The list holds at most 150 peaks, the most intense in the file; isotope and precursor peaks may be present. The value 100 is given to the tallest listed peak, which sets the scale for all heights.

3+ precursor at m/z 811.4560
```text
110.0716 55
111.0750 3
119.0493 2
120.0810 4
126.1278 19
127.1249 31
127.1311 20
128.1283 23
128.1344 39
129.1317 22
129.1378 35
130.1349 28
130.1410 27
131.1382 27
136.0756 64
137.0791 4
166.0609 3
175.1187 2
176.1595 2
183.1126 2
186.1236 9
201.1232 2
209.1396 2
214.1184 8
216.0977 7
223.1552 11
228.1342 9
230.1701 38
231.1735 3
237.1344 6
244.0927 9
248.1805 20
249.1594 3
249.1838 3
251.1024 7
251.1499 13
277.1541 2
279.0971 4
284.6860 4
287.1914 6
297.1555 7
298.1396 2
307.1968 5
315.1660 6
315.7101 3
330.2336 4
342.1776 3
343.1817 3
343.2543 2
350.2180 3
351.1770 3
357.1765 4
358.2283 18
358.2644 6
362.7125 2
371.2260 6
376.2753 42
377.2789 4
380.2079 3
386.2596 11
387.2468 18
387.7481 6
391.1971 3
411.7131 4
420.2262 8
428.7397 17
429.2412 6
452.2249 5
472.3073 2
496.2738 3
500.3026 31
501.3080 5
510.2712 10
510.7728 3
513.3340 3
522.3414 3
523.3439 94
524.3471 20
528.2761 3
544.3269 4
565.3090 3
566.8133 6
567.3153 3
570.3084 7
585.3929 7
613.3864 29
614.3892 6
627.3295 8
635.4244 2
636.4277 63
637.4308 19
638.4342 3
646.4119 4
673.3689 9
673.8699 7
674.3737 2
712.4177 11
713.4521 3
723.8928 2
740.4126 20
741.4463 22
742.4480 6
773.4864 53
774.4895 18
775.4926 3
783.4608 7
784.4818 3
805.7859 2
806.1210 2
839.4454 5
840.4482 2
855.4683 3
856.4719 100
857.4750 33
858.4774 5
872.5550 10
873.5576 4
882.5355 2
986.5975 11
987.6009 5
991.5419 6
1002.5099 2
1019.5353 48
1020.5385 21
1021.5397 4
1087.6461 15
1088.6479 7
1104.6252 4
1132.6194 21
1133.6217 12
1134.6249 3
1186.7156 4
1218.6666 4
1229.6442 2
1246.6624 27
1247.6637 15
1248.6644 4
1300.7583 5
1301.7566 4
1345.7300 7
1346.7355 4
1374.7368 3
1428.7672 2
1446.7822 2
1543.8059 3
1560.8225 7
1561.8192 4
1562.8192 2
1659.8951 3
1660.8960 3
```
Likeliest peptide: [TMT6plex]-GVNLQDYLNVTNVHLFK[TMT6plex] [99%]
Molecular formula: C106[13C]8H180N26[15N]2O30; Precursor mass error: -6.9 ppm; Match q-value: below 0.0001; Protein's organism: Equus caballus; Measured neutral mass: 2431.346 Da
Identified fragments: imm H = 110.0716, imm H 13C = 111.0750, imm F = 120.0810, reporter ion = 126.1278, reporter ion = 127.1249, reporter ion = 127.1311, reporter ion = 128.1283, reporter ion = 128.1344, reporter ion = 129.1317, reporter ion = 129.1378, reporter ion = 130.1349, reporter ion = 130.1410, reporter ion = 131.1382, imm Y = 136.0756, imm Y 13C = 137.0791, int(VT-H2O) = 183.1126, int(VN-CO) = 186.1236, int(VT) = 201.1232, int(VH-CO) = 209.1396, int(VN) = 214.1184, int(TN) = 216.0977, int(HL-CO) = 223.1552, int(NL) = 228.1342, tag ion = 230.1701, tag ion 13C = 231.1735, int(VH) = 237.1344, int(QD) = 244.0927, int(YL-CO) = 249.1594, int(DY-CO) = 251.1024, int(HL) = 251.1499, int(YL) = 277.1541, int(DY) = 279.0971, b1 = 287.1914, int(NVT-H2O) = 297.1555, int(NVT) = 315.1660, int(VHL) = 350.2180, int(NVH) = 351.1770, int(LQD) = 357.1765, a2 = 358.2644, y1 = 376.2753, y1 13C = 377.2789, b2 = 386.2596, y4²⁺ = 387.2468, y4²⁺ 13C = 387.7481, int(YLN) = 391.1971, int(TNVH) = 452.2249, a3 = 472.3073, b3 = 500.3026, b3 13C = 501.3080, y2 = 523.3439, y2 13C = 524.3471, y7²⁺ = 544.3269, a4 = 585.3929, b4 = 613.3864, b4 13C = 614.3892, y3 = 636.4277, y3 13C = 637.4308, y3 13C2 = 638.4342, a5 = 713.4521, b5 = 741.4463, b5 13C = 742.4480, y4 = 773.4864, y4 13C = 774.4895, y4 13C2 = 775.4926, p-NH3³⁺ = 805.7859, p-NH3³⁺ 13C = 806.1210, b6-NH3 = 839.4454, b6-NH3 13C = 840.4482, b6 = 856.4719, b6 13C = 857.4750, b6 13C2 = 858.4774, y5 = 872.5550, y5 13C = 873.5576, y6 = 986.5975, y6 13C = 987.6009, a7 = 991.5419, b7-NH3 = 1002.5099, b7 = 1019.5353, b7 13C = 1020.5385, b7 13C2 = 1021.5397, y7 = 1087.6461, y7 13C = 1088.6479, a8 = 1104.6252, b8 = 1132.6194, b8 13C = 1133.6217, b8 13C2 = 1134.6249, y8 = 1186.7156, a9 = 1218.6666, b9-NH3 = 1229.6442, b9 = 1246.6624, b9 13C = 1247.6637, b9 13C2 = 1248.6644, y9 = 1300.7583, y9 13C = 1301.7566, b10 = 1345.7300, b10 13C = 1346.7355, b11-H2O = 1428.7672, b11 = 1446.7822, b12-NH3 = 1543.8059, b12 = 1560.8225, b12 13C = 1561.8192, b12 13C2 = 1562.8192, b13 = 1659.8951, b13 13C = 1660.8960

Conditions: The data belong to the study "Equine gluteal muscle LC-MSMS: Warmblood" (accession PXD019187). Sample origin: Equus caballus. Recorded for this sample: strain: Warmblood; material: gluteus medius muscle; mixed groups: myofibrillar myopathy and control horses in one TMT10 set; extract: RIPA buffer protein extract, tryptic peptides. Proteins were digested with trypsin. Source instrument: Q Exactive HF.